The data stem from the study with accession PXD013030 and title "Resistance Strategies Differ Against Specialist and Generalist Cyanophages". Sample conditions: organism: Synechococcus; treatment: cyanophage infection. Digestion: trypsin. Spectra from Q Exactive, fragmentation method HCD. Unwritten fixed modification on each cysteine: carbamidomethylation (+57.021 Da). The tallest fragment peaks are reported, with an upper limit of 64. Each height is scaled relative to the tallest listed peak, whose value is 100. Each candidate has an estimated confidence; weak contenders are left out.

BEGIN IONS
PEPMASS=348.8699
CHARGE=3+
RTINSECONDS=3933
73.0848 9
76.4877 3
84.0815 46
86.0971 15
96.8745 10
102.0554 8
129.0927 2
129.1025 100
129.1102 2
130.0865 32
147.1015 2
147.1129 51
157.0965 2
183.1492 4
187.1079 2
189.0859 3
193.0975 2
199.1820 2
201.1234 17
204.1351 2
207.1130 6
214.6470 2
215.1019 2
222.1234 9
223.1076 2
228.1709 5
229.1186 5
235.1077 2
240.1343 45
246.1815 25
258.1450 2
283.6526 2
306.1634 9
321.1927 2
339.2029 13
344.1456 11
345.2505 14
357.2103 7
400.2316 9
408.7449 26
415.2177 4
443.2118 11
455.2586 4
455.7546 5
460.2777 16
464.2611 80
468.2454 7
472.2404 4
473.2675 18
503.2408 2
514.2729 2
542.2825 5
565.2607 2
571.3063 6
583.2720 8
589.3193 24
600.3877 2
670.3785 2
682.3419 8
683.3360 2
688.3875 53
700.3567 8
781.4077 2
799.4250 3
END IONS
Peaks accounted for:
  84.0815 imm(K-NH3)
  102.0554 imm(E)
  129.1025 y1-H2O+
  130.0865 y1-NH3+
  147.1129 y1+
  187.1079 int. DV-CO
  201.1234 a2+
  215.1019 int. DV
  228.1709 y2-H2O+
  229.1186 b2+
  240.1343 int. EK-H2O
  246.1815 y2+
  258.1450 int. EK
  339.2029 b3-H2O+
  344.1456 int. VED
  345.2505 y3+
  357.2103 b3+
  400.2316 y7-NH3++
  408.7449 y7++
  443.2118 int. VEDV
  460.2777 y4+
  464.2611 y8-H2O++
  472.2404 int. KVED
  473.2675 y8++
  571.3063 y5-H2O+
  589.3193 y5+
  670.3785 y6-H2O+
  682.3419 b6-H2O+
  688.3875 y6+
  700.3567 b6+
  781.4077 b7-H2O+
  799.4250 b7+
Likeliest peptide: VEKVEDVVK
Match confidence: firm
Alternatives: none in contention
Theoretical neutral mass: 1043.5863 Da
Matched intensity: 83%
Cleavages seen: 8 of 8
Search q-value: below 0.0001
Neutral mass: 1043.588 Da